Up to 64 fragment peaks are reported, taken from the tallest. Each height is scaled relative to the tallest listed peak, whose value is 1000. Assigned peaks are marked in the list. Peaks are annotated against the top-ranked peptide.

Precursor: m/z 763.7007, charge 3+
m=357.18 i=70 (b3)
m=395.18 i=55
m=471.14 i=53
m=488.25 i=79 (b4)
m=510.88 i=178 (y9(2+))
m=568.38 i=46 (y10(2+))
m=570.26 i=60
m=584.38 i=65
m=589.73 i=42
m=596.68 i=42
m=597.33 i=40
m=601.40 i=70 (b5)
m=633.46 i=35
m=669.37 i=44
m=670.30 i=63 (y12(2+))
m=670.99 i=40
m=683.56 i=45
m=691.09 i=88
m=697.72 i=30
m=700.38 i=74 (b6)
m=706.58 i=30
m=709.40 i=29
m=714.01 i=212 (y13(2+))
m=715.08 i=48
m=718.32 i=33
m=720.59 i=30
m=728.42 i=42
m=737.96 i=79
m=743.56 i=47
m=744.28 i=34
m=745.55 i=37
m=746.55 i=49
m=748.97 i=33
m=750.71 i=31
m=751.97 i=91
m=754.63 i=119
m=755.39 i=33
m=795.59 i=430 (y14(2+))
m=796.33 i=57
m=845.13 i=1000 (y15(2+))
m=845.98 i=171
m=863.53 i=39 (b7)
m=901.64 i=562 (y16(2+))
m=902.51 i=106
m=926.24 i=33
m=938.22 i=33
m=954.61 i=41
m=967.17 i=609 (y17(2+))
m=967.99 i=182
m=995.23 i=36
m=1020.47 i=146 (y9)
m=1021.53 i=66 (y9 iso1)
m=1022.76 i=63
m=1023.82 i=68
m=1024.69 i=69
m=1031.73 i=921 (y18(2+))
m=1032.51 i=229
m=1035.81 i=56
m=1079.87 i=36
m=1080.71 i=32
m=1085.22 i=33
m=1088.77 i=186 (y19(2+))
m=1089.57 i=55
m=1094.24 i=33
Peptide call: LNEMIVYSFGDPSNNFKEGK
Assignment confidence: high
Modified residues: none; Precursor mass error: +0.8 ppm; Intensity explained: 63%; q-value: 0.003; Precursor neutral mass: 2288.080 Da; Order taken from the database: F9-G10, P12-K20

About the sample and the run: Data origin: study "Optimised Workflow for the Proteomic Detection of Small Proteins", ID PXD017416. Cleavage enzyme: trypsin. Dissociation method: CID. The fragment scans are low resolution (about ±0.5 m/z).